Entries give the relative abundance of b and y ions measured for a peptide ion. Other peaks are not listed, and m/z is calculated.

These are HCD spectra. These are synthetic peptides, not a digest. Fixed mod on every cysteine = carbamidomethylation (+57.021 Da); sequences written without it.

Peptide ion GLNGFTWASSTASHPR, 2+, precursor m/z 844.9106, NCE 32
171.113[7] (b2)
175.119[5] (y1)
272.172[36] (y2)
285.156[6] (b3)
342.177[14] (b4)
409.231[10] (y3)
457.228[1] (y9 2+)
489.246[3] (b5)
496.263[11] (y4)
550.268[4] (y10 2+)
567.300[11] (y5)
590.293[4] (b6)
600.791[7] (y11 2+)
668.347[15] (y6)
674.326[4] (y12 2+)
702.836[5] (y13 2+)
755.379[28] (y7)
759.858[7] (y14 2+)
776.373[2] (b7)
842.411[86] (y8)
847.410[2] (b8)
913.449[100] (y9)
934.442[1] (b9)
1099.528[85] (y10)
1200.576[96] (y11)
1347.644[13] (y12)
1404.666[14] (y13)
1417.650[3] (b14)
1518.708[4] (y14)

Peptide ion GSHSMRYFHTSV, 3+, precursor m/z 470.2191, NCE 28
118.086[58] (y1)
145.061[19] (b2)
205.118[79] (y2)
306.166[20] (y3)
410.182[18] (b7 2+)
483.716[22] (b8 2+)
552.246[100] (b9 2+)
564.269[39] (y9 2+)
602.769[32] (b10 2+)
632.798[34] (y10 2+)
646.285[20] (b11 2+)
966.425[49] (b8)

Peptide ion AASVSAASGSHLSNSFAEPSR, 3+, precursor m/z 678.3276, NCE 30
143.081[23] (b2)
175.119[9] (y1)
230.114[33] (b3)
329.182[6] (b4)
359.204[28] (y3)
463.720[3] (b11 2+)
487.251[4] (b6)
488.246[9] (y4)
559.283[16] (y5)
620.799[5] (b14 2+)
622.805[11] (y11 2+)
666.321[12] (y12 2+)
694.831[11] (y13 2+)
706.352[6] (y6)
738.347[24] (y14 2+)
773.368[24] (b17 2+)
773.866[52] (y15 2+)
793.384[15] (y7)
809.384[41] (y16 2+)
852.900[100] (y17 2+)
902.435[19] (y18 2+)
907.427[12] (y8)
945.951[32] (y19 2+)
994.459[23] (y9)
1107.543[13] (y10)